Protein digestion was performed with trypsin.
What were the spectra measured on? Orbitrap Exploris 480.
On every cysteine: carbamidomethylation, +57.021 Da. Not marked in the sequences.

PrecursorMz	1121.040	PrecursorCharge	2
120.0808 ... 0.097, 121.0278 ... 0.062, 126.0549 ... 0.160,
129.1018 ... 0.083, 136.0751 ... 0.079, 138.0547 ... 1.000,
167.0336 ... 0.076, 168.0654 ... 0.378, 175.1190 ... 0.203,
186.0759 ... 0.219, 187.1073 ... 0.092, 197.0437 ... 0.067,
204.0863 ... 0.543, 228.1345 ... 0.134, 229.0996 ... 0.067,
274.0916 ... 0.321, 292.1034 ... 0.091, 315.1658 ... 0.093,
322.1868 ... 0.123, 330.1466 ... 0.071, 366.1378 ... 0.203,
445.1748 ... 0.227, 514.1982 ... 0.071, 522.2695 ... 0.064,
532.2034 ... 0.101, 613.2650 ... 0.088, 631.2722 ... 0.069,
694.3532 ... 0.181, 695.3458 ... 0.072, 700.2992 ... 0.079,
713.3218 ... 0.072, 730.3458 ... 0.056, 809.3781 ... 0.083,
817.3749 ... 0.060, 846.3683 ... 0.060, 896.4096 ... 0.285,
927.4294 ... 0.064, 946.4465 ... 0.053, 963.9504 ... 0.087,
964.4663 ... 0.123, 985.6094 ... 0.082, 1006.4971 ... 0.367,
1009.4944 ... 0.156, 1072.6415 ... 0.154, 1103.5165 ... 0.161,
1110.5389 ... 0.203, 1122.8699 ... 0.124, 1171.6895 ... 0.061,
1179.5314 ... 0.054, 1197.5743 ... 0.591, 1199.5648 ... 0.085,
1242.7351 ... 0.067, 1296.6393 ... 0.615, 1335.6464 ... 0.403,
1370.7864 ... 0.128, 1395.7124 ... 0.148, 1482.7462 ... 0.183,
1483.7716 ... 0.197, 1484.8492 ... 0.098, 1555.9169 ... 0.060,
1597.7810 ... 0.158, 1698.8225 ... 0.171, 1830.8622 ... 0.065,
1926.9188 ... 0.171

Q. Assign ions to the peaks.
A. y1 +R 175.1190, y2 +F 322.1868, y4 +AE 522.2695, y6 +AT 694.3532, y7 +D 809.3781, y8 +S 896.4096, y9 +I 1009.4944, y10 +T 1110.5389, y11 +S 1197.5743, y12 +V 1296.6393, y13 +V 1395.7124, y14 +S 1482.7462, y15 +D 1597.7810, y16 +T 1698.8225, y18 +PM 1926.9188, y18 2+ 963.9504, b3 +GAV 228.1345, b4 +S 315.1658, b9 846.3683, b10-H2O 927.4294, internal-PMT 330.1466, internal-PMTD 445.1748, internal-PMTDS 532.2034, internal-PMTDSV 631.2722, immonium F 120.0808

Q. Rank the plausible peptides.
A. GAVSPMTDSVVSTISDATAEFR
Conf.: confident, 99%
Competing matches: none found

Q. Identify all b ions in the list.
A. b3, b4 and b9.

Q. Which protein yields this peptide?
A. Apolipoprotein A-I (LOC127362115, A0A8P4GDQ8), residues 82 to 103.